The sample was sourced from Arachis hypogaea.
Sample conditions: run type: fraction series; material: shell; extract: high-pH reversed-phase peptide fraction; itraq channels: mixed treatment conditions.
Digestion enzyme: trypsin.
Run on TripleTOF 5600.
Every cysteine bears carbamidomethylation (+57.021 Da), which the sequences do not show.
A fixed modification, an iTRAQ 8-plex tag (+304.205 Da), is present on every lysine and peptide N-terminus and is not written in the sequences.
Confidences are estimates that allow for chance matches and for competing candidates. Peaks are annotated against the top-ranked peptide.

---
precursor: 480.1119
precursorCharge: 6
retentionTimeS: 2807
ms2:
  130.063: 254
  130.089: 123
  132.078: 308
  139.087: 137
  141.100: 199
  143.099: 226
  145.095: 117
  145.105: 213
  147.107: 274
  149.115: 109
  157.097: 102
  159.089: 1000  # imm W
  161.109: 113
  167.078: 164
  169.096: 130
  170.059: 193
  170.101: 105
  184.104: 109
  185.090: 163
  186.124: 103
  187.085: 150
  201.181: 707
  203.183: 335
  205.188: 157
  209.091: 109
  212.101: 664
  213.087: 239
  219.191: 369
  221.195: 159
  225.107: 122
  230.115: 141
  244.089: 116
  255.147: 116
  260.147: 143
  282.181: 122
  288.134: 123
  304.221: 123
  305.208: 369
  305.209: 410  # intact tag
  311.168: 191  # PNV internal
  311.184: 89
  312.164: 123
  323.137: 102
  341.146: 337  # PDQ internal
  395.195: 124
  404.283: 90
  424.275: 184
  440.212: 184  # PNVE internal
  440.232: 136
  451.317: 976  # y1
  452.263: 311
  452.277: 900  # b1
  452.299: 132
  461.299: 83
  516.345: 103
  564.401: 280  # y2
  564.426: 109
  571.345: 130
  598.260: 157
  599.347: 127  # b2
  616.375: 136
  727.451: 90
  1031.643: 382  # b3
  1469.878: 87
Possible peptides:
- FFKPNVEPDQLTTWLK | 0.90
Error: -4.7 ppm | Taxon: Arachis hypogaea | Neutral mass: 2874.628 Da | Residues whose order the peaks leave open: P4-W14